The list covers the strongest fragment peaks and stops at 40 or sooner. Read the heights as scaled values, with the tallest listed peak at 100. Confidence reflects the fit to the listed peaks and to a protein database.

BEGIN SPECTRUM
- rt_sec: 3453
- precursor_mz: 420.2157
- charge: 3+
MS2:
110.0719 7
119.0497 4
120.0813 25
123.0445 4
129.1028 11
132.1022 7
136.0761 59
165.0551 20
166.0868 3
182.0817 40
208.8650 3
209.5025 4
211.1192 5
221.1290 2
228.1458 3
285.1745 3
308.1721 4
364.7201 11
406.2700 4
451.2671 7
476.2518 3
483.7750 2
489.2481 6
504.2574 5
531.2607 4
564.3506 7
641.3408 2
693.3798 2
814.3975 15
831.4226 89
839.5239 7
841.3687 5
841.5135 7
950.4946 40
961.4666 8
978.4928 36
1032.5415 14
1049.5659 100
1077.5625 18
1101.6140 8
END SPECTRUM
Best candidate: ARFENGRFVY
Match confidence: 99%
Modifications: none | Calculated monoisotopic mass: 1257.6255 Da | Precursor error: -0.1 ppm | Matched intensity: 74% | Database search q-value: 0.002 | Protein match: Transcriptional enhancer factor TEF-1 (TEAD1, P28347) | Residues: 342-351 | Protein's organism: Homo sapiens | Residues the ladder does not order: A1-R2, F3-E4, G6-R7
Identified fragments:
- 120.0813: imm(F)
- 136.0761: imm(Y)
- 182.0817: y(1)
- 211.1192: b(2)-NH3
- 228.1458: b(2)
- 504.2574: b(4)
- 641.3408: y(5)
- 814.3975: b(7)-NH3
- 831.4226: b(7)
- 950.4946: a(8)
- 961.4666: b(8)-NH3
- 978.4928: b(8)
- 1049.5659: a(9)
- 1077.5625: b(9)

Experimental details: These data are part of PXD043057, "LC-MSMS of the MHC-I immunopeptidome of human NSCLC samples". Organism(s): Homo sapiens. Recorded for this sample: material: lung tumor tissue; clinical group: non-small cell lung carcinoma; extract: MHC class I immunoprecipitation (W6/32), eluted peptides. The peptides went into the measurement without being digested by a protease. The mass spectrometer was orbitrap.